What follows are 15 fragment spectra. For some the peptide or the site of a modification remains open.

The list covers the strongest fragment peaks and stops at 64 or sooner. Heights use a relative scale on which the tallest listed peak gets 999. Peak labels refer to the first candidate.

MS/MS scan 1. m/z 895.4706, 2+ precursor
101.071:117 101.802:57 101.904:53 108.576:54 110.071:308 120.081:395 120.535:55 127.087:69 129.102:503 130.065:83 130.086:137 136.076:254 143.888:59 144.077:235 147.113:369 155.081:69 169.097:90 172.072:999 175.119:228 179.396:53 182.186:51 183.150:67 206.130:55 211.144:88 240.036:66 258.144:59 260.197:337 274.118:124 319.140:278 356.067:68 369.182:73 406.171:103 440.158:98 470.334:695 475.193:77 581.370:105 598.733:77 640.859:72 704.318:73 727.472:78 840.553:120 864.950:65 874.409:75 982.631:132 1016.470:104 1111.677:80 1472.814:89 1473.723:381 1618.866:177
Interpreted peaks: y1 +K at 147.113; y2 +I at 260.197; y4 +PI at 470.334; y6 +KE at 727.472; y7 +L at 840.553; y9 +AA at 982.631; y10 +E at 1111.677; y15 at 1618.866; b1 +[+43.0058]-Q at 172.072; b2 +F at 319.140; b3 +S at 406.171; y1-H2O at 129.102; y1-NH3 at 130.086; y5-H2O at 581.370; y12-NH3++ at 640.859; b4-H2O at 475.193; a1 at 144.077; internal-PI-CO at 183.150; internal-PI at 211.144; internal-KE at 258.144; Imm-Q at 101.071; Imm-F at 120.081
Best candidate: [+43.0058]-QFSSADEAALKEPIIK
Assignment confidence: 0.90
Formula: C79H128N20O27 | Monoisotopic mass: 1788.9258 Da | Explained intensity: 65% | Bond coverage: 10 of 15 | Protein's organism: Homo sapiens

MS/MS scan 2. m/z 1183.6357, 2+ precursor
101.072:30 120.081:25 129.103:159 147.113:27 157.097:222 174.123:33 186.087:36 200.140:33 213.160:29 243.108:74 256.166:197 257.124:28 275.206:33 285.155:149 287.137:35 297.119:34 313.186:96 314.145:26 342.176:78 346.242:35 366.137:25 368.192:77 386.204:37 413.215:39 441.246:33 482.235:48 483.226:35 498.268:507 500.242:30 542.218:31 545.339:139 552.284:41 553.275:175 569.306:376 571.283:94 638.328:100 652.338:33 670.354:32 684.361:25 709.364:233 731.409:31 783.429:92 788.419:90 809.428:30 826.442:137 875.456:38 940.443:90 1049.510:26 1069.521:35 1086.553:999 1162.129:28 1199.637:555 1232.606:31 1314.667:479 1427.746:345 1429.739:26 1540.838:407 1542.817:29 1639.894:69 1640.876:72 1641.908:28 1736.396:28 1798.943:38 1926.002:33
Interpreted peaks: y1 +K at 147.113; y2 +K at 275.206; y3 +A at 346.242; y5 +AQ at 545.339; y7 +GE at 731.409; y8 +G at 788.419; y9 +S at 875.456; y11 +PN at 1086.553; y12 +L at 1199.637; y13 +D at 1314.667; y14 +L at 1427.746; y15 +L at 1540.838; y16 +V at 1639.894; y20 at 1926.002; b1 +[+43.0058]-L at 157.097; b2 +V at 256.166; b3 +G at 313.186; b4 +Q at 441.246; b5 +G at 498.268; b6 +A at 569.306; b9 +SAV at 826.442; y11-NH3 at 1069.521; b6-NH3 at 552.284; b7-H2O at 638.328; b8-H2O at 709.364; a1 at 129.103; internal-GQ at 186.087; internal-AK at 200.140; internal-VL at 213.160; internal-GQG at 243.108; internal-QGA at 257.124; internal-VGQ at 285.155; internal-GASA at 287.137; internal-GQGA at 314.145; internal-VGQG at 342.176; internal-PNSGGE at 542.218; Imm-Q at 101.072
Best candidate: [+43.0058]-LVGQGASAVLLDLPNSGGEAQAKK
Assignment confidence: 0.90
Formula: C101H172N30O35 | Monoisotopic mass: 2365.2601 Da | Explained intensity: 83% | Bond coverage: 19 of 23 | Protein's organism: Homo sapiens

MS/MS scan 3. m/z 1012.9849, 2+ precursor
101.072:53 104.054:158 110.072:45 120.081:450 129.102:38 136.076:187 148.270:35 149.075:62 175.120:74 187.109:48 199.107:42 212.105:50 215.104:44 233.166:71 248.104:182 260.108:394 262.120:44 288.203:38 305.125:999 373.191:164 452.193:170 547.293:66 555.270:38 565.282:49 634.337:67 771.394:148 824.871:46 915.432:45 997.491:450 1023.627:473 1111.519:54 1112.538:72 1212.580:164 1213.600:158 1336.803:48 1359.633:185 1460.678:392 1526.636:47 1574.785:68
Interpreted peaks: y1 +R at 175.120; y6 at 634.337; y7 +H at 771.394; y9 +PE at 997.491; y10 +N at 1111.519; y11 +T at 1212.580; y12 +F at 1359.633; y13 +T at 1460.678; b2 +[+43.0058]-GF at 248.104; b3 +G at 305.125; b4 +F at 452.193; b5 +I at 565.282; internal-SV at 187.109; internal-NP at 212.105; Imm-M at 104.054; Imm-H at 110.072; Imm-F at 120.081
Best candidate: [+43.0058]-GFGFITFTNPEHASVAMR
Assignment confidence: 0.85
Close rivals: other, 0.15
Formula: C91H133N25O26S | Monoisotopic mass: 2023.9574 Da | Explained intensity: 62% | Bond coverage: 11 of 17 | Protein's organism: Homo sapiens

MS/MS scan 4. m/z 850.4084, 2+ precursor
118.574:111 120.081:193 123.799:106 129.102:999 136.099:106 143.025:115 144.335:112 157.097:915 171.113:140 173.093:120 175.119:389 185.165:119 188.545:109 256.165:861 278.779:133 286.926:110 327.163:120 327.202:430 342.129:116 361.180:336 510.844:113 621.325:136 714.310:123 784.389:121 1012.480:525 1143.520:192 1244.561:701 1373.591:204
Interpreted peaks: y1 +R at 175.119; y3 +GE at 361.180; y5 +LF at 621.325; y6 +Y at 784.389; y8 +NN at 1012.480; y9 +M at 1143.520; y10 +T at 1244.561; y11 +E at 1373.591; b1 +[+43.0058]-I at 157.097; b2 +V at 256.165; b3 +A at 327.202; y12-NH3++ at 714.310; a1 at 129.102; internal-VA at 171.113; Imm-F at 120.081
Best candidate: [+43.0058]-IVAETMNNYLFGER
Assignment confidence: 0.90
Formula: C74H114N20O24S | Monoisotopic mass: 1698.8036 Da | Explained intensity: 81% | Bond coverage: 10 of 13 | Protein's organism: Homo sapiens

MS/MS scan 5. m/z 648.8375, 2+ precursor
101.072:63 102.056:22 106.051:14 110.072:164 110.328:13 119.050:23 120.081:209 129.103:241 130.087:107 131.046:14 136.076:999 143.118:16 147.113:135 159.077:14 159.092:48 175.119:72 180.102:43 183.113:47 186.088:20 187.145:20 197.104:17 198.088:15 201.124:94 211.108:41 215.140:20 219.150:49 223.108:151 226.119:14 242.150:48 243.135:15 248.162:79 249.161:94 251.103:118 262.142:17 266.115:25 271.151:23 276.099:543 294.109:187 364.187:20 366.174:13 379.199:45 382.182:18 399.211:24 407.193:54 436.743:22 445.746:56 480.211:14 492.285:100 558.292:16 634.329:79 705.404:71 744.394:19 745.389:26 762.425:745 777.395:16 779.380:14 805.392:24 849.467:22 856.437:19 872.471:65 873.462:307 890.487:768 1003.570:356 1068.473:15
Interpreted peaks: y1 +K at 147.113; y2 +T at 248.162; y4 +PF at 492.285; y6 +GR at 705.404; y7 +G at 762.425; y8 +Q at 890.487; y8++ at 445.746; y9 +I at 1003.570; b1 +[+43.0058]-S at 131.046; b2 +Y at 294.109; b3 +I at 407.193; b7 at 805.392; y1-H2O at 129.103; y1-NH3 at 130.087; y8-H2O at 872.471; y8-NH3 at 873.462; y8-H2O++ at 436.743; b2-H2O at 276.099; a2 at 266.115; a3 at 379.199; internal-QG at 186.088; internal-IQ at 242.150; internal-GGR at 271.151; internal-QGGR at 399.211; Imm-Q at 101.072; Imm-F at 120.081; Imm-Y at 136.076
Best candidate: [+43.0058]-SYIQGGRPFTK
Assignment confidence: 0.90
Formula: C58H89N17O17 | Monoisotopic mass: 1295.6622 Da | Explained intensity: 79% | Bond coverage: 8 of 10 | Protein's organism: Homo sapiens

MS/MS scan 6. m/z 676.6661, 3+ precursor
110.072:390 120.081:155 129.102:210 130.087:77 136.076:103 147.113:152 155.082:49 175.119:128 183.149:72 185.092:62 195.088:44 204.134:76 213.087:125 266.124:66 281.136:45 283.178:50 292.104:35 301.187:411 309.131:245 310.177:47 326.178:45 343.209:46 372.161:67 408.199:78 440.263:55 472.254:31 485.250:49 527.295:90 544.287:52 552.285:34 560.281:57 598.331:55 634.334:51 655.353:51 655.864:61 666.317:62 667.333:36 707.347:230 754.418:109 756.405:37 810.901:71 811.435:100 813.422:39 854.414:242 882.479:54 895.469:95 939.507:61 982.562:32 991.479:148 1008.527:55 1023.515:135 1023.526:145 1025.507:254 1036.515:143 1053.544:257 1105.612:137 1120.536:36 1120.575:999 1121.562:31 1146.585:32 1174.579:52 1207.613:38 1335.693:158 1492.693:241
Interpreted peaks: y1 +R at 175.119; y3 +PA at 343.209; y5 +SN at 544.287; y6 +Y at 707.347; y7 +F at 854.414; y8 +H at 991.479; y13 at 1492.693; y14++ +K at 810.901; b3 +[+43.0058]-GAH at 309.131; b4 +V at 408.199; b11 at 1174.579; y3-NH3 at 326.178; a3 at 281.136; a11 at 1146.585; internal-KPG at 283.178; Imm-H at 110.072; Imm-F at 120.081; Imm-Y at 136.076
Best candidate: [+43.0058]-GAHVKPGFAEHFYSNPAR
Assignment confidence: 0.80
Close rivals: other, 0.20

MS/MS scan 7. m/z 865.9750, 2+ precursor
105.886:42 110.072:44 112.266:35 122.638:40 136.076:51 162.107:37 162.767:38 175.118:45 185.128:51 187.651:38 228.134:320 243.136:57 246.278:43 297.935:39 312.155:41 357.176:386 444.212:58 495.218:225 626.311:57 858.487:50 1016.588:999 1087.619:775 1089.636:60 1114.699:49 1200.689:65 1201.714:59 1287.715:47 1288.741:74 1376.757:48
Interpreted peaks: y1 +R at 175.118; y9 at 1016.588; y10 +A at 1087.619; y11 +I at 1200.689; b2 +[+43.0058]-AL at 228.134; b3 +E at 357.176; b4 +S at 444.212; b6-H2O at 626.311; internal-IA at 185.128; internal-LE at 243.136
Best candidate: [+43.0058]-ALESSIAPIVIFASNR
Assignment confidence: 0.40
Close rivals: other, 0.60

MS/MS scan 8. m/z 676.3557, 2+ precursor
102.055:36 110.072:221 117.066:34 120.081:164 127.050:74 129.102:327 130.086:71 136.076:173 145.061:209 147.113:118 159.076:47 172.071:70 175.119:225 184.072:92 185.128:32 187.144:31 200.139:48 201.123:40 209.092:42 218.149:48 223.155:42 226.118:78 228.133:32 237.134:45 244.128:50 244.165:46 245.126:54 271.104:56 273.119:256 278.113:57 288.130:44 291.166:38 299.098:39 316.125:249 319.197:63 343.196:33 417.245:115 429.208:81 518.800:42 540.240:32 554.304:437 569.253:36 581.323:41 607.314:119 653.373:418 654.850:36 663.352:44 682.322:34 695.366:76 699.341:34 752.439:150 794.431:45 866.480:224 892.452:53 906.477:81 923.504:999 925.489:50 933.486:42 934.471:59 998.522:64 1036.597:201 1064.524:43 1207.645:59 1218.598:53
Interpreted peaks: y1 +R at 175.119; y3 +IE at 417.245; y4 +H at 554.304; y5 +V at 653.373; y6 +V at 752.439; y7 +N at 866.480; y8 +G at 923.504; y9 +L at 1036.597; y9++ at 518.800; y11 +GN at 1207.645; b1 +[+43.0058]-T at 145.061; b3 +GN at 316.125; b4 +L at 429.208; b7 +GNV at 699.341; y8-NH3 at 906.477; b2-H2O at 184.072; b3-NH3 at 299.098; a1 at 117.066; a3 at 288.130; internal-GN at 172.071; internal-NL-CO at 200.139; internal-NL at 228.133; internal-VH at 237.134; Imm-E at 102.055; Imm-H at 110.072
Best candidate: [+43.0058]-TGNLGNVVHIER
Assignment confidence: 0.90
Formula: C56H94N20O19 | Monoisotopic mass: 1350.7004 Da | Explained intensity: 60% | Bond coverage: 9 of 11 | Protein's organism: Homo sapiens

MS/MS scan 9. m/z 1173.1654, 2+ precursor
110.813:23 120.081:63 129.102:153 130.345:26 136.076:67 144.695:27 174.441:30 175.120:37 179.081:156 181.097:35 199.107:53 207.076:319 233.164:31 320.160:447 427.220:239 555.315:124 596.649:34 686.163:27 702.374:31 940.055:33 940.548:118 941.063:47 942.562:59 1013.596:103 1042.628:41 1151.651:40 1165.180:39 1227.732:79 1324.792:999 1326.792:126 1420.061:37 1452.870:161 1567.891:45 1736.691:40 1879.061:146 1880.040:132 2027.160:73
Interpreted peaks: y1 +R at 175.120; y8 at 942.562; y11 +SVV at 1227.732; y12 +P at 1324.792; y13 +K at 1452.870; y14 +D at 1567.891; y17++ +PTL at 940.055; y18++ +F at 1013.596; b1 +[+43.0058]-Y at 207.076; b2 +I at 320.160; b12++ at 702.374; a1 at 179.081; internal-PT-H2O at 181.097; internal-PT at 199.107; internal-PTLD at 427.220; internal-PTLDK at 555.315; Imm-F at 120.081; Imm-Y at 136.076
Best candidate: [+43.0058]-YIFPTLDKPSVVSLQNLIVR
Assignment confidence: 0.40
Close rivals: other, 0.60

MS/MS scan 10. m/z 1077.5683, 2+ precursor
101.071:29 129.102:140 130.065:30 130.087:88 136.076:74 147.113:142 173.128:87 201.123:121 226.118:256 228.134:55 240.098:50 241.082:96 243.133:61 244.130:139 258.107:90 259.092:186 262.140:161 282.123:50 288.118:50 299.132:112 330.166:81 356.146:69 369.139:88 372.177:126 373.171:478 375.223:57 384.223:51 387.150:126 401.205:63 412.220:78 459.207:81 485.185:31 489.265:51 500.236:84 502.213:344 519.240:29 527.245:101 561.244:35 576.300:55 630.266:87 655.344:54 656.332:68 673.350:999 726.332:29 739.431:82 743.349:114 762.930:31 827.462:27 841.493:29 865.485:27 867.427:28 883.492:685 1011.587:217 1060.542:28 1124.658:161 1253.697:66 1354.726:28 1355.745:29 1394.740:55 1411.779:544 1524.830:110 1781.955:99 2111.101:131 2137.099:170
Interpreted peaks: y1 +K at 147.113; y2 +D at 262.140; y3 +I at 375.223; y4 +N at 489.265; y5 +S at 576.300; y6 +P at 673.350; y8 +PI at 883.492; y9 +K at 1011.587; y10 +I at 1124.658; y11 +E at 1253.697; y13 +GT at 1411.779; y14++ +L at 762.930; y16 +EQ at 1781.955; b2 +[+43.0058]-SI at 244.130; b3 +E at 373.171; b4 +E at 502.213; b5 +Q at 630.266; b6 +L at 743.349; y1-H2O at 129.102; y1-NH3 at 130.087; y6-H2O at 655.344; y6-NH3 at 656.332; y8-H2O at 865.485; y13-NH3 at 1394.740; b2-H2O at 226.118; b6-NH3 at 726.332; internal-NI at 228.134; internal-EQ-H2O at 240.098; internal-EE-H2O at 241.082; internal-IE at 243.133; internal-EQ at 258.107; internal-EE at 259.092; internal-GTE at 288.118; internal-EEQ-H2O at 369.139; internal-IEE at 372.177; internal-EEQ at 387.150; internal-LGTE at 401.205; internal-IPSN at 412.220; internal-IEEQ at 500.236; internal-PSNID at 527.245; Imm-Q at 101.071
Best candidate: [+43.0058]-SIEEQLGTEIKPIPSNIDK
Assignment confidence: 0.90
Formula: C93H156N24O34 | Monoisotopic mass: 2153.1216 Da | Explained intensity: 81% | Bond coverage: 15 of 18 | Protein's organism: Homo sapiens

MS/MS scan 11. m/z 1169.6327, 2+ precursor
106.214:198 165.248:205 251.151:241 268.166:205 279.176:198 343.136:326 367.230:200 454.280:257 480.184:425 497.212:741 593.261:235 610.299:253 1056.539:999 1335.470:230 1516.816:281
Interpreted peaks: y4 at 454.280; y9 at 1056.539; y13 at 1516.816; b3 +[+43.0058]-ANN at 343.136; b5 +PG at 497.212; b6 +I at 610.299; b5-NH3 at 480.184; b6-NH3 at 593.261; internal-HL at 251.151; internal-PGI at 268.166
Best candidate: [+43.0058]-ANNPGIVLTFVLPTEQFHLGK
Assignment confidence: 0.40
Close rivals: other, 0.60

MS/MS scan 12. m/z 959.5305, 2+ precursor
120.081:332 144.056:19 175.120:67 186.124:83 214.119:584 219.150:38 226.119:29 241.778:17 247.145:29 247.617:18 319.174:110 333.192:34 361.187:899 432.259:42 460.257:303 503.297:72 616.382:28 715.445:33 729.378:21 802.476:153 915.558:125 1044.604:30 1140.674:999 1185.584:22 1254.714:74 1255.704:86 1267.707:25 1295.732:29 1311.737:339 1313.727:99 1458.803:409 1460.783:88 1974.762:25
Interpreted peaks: y1 +R at 175.120; y3 +GS at 319.174; y4 +L at 432.259; y5 +A at 503.297; y6 +I at 616.382; y7 +V at 715.445; y8 +S at 802.476; y9 +L at 915.558; y11 +PQ at 1140.674; y12 +N at 1254.714; y13 +G at 1311.737; y14 +F at 1458.803; b2 +[+43.0058]-GI at 214.119; b3 +F at 361.187; b4 +V at 460.257; a2 at 186.124; a3 at 333.192; internal-FV-CO at 219.150; internal-PQ at 226.119; internal-FV at 247.145; Imm-F at 120.081
Best candidate: [+43.0058]-GIFVFGNPQLSVIALGSR
Assignment confidence: 0.85
Close rivals: other, 0.15
Formula: C88H140N24O24 | Monoisotopic mass: 1917.0472 Da | Explained intensity: 91% | Bond coverage: 14 of 17 | Protein's organism: Homo sapiens

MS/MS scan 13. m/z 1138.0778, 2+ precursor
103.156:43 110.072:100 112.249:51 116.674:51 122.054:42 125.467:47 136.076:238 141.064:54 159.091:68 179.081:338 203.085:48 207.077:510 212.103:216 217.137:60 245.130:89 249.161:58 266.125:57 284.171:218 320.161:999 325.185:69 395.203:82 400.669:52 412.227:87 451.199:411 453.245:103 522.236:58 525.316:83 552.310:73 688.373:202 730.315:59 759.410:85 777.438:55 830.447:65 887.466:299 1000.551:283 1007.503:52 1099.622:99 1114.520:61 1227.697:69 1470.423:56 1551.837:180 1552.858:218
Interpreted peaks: y2 +HK at 284.171; y3 +Q at 412.227; y4 +I at 525.316; y5 +Y at 688.373; y6 +A at 759.410; y7 +A at 830.447; y8 +G at 887.466; y9 +L at 1000.551; y10 +V at 1099.622; y11 +Q at 1227.697; y14 +PNL at 1551.837; b1 +[+43.0058]-Y at 207.077; b2 +L at 320.161; b3 +M at 451.199; b4 +A at 522.236; y3-NH3 at 395.203; a1 at 179.081; internal-MA at 203.085; internal-PN at 212.103; internal-LM-CO at 217.137; internal-LM at 245.130; internal-QH at 266.125; internal-PNL at 325.185; internal-PNLQ at 453.245; internal-PNLQV at 552.310; Imm-H at 110.072; Imm-Y at 136.076
Best candidate: [+43.0058]-YLMASDPNLQVLGAAYIQHK
Assignment confidence: 0.90
Formula: C102H159N27O30S | Monoisotopic mass: 2274.1467 Da | Explained intensity: 84% | Bond coverage: 15 of 19 | Protein's organism: Homo sapiens

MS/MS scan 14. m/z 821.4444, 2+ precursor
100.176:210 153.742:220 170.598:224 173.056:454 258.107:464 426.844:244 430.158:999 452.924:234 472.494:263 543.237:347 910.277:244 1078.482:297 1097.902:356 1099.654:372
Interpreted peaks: y10 at 1099.654; b1 +[+43.0058]-E at 173.056; b3 +EQ at 430.158; b4 +I at 543.237; internal-EQ at 258.107
Best candidate: [+43.0058]-EEQIVQLLNSVQAK
Assignment confidence: 0.40
Close rivals: other, 0.60

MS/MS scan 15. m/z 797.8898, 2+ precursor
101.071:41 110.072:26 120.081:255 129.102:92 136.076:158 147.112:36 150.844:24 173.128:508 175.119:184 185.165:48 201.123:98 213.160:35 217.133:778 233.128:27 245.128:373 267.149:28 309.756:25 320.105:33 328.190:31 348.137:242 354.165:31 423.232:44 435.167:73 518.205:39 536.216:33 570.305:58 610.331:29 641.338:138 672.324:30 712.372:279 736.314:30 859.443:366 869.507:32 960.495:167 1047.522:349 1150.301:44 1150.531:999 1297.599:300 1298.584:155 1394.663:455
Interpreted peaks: y1 +R at 175.119; y3 +FT at 423.232; y4 +F at 570.305; y5 +A at 641.338; y6 +A at 712.372; y7 +F at 859.443; y8 +T at 960.495; y9 +S at 1047.522; y10 +C at 1150.531; y11 +F at 1297.599; y12 +P at 1394.663; b2 +TV at 201.123; a2 at 173.128; internal-PF-CO at 217.133; internal-PF at 245.128; internal-PFC at 348.137; internal-PFCS at 435.167; internal-PFCST at 536.216; Imm-F at 120.081
Best candidate: TVPFCSTFAAFFTR
Assignment confidence: 0.99
Formula: C76H107N17O19S | Monoisotopic mass: 1593.7650 Da | Explained intensity: 85% | Bond coverage: 11 of 13 | Protein's organism: Homo sapiens

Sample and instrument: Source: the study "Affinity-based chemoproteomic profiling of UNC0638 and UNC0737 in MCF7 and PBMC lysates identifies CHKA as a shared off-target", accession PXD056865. organism=Homo sapiens. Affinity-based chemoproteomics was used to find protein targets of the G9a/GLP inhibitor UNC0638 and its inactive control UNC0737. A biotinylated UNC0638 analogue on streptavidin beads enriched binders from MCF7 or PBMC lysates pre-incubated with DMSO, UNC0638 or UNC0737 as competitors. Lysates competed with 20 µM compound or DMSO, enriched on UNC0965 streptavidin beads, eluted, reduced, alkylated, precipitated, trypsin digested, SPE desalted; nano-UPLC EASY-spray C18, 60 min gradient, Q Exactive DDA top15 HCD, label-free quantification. The digesting enzyme was trypsin. Which instrument? Q Exactive. Processing: isotope clusters collapsed and converted to charge 1; other peaks left as measured.